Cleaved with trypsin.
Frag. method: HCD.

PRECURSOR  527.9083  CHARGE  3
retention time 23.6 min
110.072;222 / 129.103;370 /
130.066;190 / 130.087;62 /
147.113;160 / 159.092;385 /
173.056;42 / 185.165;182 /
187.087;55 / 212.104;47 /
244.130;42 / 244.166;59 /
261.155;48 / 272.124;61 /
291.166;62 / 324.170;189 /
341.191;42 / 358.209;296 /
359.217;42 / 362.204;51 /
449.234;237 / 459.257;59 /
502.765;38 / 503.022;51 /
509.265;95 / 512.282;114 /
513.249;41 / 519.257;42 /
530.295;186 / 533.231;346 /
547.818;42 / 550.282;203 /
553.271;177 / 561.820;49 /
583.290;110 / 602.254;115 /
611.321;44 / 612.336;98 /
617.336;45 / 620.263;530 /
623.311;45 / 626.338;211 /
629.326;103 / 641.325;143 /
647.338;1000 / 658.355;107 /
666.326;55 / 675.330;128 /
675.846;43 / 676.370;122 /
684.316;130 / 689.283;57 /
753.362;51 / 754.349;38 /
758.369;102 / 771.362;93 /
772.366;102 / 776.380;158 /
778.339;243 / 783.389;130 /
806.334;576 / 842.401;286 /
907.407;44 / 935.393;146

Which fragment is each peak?
647.338 y(7)
806.334 b(7)
620.263 b(6)
159.092 imm. W
129.103 y(1)-18
533.231 b(5)
449.234 y(5)
550.282 y(6)
324.170 y(7)^2+
147.113 y(1)
776.380 y(8)
935.393 b(8)
602.254 b(6)-18
629.326 y(7)-18
758.369 y(8)-18
291.166 y(3)
130.087 y(1)-17
362.204 y(4)

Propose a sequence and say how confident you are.
RSSSDSWEPTSAGSK
Conf.: almost certain, 99%